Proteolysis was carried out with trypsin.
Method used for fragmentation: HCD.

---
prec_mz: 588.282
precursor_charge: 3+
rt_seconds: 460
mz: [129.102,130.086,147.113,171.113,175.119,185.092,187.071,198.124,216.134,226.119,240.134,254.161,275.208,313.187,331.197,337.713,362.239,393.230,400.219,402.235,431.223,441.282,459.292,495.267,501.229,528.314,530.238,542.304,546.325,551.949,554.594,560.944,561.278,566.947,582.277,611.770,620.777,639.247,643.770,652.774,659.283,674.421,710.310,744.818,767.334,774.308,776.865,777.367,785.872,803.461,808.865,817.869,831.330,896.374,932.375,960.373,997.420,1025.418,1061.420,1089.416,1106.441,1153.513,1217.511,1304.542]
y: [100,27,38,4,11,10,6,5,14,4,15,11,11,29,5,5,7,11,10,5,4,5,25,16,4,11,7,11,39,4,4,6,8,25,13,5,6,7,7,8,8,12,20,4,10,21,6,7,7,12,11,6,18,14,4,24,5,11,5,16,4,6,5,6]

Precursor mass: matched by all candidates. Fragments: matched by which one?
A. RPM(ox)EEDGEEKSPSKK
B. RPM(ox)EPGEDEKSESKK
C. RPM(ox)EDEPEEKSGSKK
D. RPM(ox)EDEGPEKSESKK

Option A: RPM(ox)EEDGEEKSPSKK. How many b and y ions match? 22 for A, 7 for B, 9 for C and 10 for D.

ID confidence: 99%
Fragment assignments: 129.102 is y1-18; 130.086 is y1-17; 147.113 is y1; 185.092 is int(SP); 187.071 is int(GE); 198.124 is int(KS-18); 216.134 is int(KS); 254.161 is b2; 275.208 is y2; 313.187 is int(KSP); 337.713 is y6(2+); 362.239 is y3; 393.230 is y7-18(2+); 400.219 is int(KSPS); 402.235 is y7(2+); 441.282 is y4-18; 459.292 is y4; 495.267 is y9(2+); 528.314 is y5-18; 530.238 is b4; 546.325 is y5; 566.947 is prec-64(3+); 582.277 is prec-18(3+); 643.770 is b11-18(2+); 652.774 is b11(2+); 659.283 is b5; 674.421 is y6; 710.310 is b6-64; 744.818 is b13(2+); 767.334 is b7-64; 774.308 is b6; 803.461 is y7; 808.865 is b14(2+); 831.330 is b7; 896.374 is b8-64; 932.375 is a8; 960.373 is b8; 1025.418 is b9-64; 1061.420 is a9; 1089.416 is b9; 1153.513 is b10-64; 1217.511 is b10; 1304.542 is b11